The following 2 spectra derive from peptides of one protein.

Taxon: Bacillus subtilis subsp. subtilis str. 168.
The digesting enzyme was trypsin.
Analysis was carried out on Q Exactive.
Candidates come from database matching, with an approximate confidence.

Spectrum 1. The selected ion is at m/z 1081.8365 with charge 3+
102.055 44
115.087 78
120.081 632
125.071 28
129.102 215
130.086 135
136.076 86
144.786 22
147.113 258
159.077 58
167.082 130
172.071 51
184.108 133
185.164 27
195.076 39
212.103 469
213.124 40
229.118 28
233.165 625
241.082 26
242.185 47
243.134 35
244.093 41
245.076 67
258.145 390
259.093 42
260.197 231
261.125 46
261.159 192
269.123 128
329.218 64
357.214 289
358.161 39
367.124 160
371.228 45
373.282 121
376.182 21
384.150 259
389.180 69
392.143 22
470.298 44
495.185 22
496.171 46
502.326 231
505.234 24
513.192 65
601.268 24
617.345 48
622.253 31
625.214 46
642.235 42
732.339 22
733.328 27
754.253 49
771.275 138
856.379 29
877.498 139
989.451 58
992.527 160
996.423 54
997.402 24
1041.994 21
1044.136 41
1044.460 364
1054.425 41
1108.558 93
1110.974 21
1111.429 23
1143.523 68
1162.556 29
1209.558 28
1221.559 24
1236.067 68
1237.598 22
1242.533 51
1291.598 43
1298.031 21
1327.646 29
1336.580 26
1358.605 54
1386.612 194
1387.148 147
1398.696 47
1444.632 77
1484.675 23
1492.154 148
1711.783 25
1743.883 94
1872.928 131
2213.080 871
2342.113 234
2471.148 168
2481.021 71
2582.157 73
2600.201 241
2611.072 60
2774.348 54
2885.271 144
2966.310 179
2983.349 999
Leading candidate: IFPNGDEEEPNEEGLRFYDDLFDELLK - near certain
Fragment annotation: immonium E 102.055, immonium F 120.081, y1-H2O 129.102, y1-NH3 130.086, immonium Y 136.076, y1 147.113, internal NG 172.071, internal PN-CO 184.108, internal PN 212.103, internal DL 229.118, a2 233.165, internal EE-H2O 241.082, y2-H2O 242.185, internal EL 243.134, internal NE 244.093, internal DE 245.076, internal EE 259.093, y2 260.197, b2 261.159, internal PNG 269.123, internal DEL 358.161, y3 373.282, internal PNGD 384.150, internal FDE 392.143, y4 502.326, internal PNGDE 513.192, y5 617.345, internal PNGDEE 642.235, y7 877.498, y8 992.527, y26(3+) 1044.136, y19-H2O(2+) 1162.556, y20(2+) 1236.067, b11 1242.533, y21-H2O(2+) 1291.598, y23(2+) 1386.612, y25(2+) 1492.154, y14 1743.883, y15 1872.928, y18 2213.080, y19 2342.113, y20 2471.148, y21-H2O 2582.157, y21 2600.201, b25-H2O 2966.310, y25 2983.349

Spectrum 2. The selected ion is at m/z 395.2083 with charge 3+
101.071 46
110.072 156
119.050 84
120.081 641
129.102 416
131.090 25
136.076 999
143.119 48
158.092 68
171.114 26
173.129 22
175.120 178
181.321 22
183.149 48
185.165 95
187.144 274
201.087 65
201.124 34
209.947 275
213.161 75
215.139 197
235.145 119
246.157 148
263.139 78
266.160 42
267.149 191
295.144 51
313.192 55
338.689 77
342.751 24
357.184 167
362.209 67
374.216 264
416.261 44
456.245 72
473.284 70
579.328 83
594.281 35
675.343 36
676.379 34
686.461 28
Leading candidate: TLFFSDVQAR - near certain
Fragment annotation: immonium Q 101.071, immonium F 120.081, y1-NH3 158.092, y1 175.120, a2 187.144, b2 215.139, y2 246.157, b3 362.209, y3 374.216, y4 473.284, y6 675.343

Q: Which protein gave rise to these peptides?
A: Aryl-phospho-beta-D-glucosidase BglH (bglH, P40740).

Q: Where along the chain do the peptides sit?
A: IFPNGDEEEPNEEGLRFYDDLFDELLK (92-118), TLFFSDVQAR (257-266).

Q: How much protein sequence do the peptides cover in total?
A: 37 out of 469 residues (8%).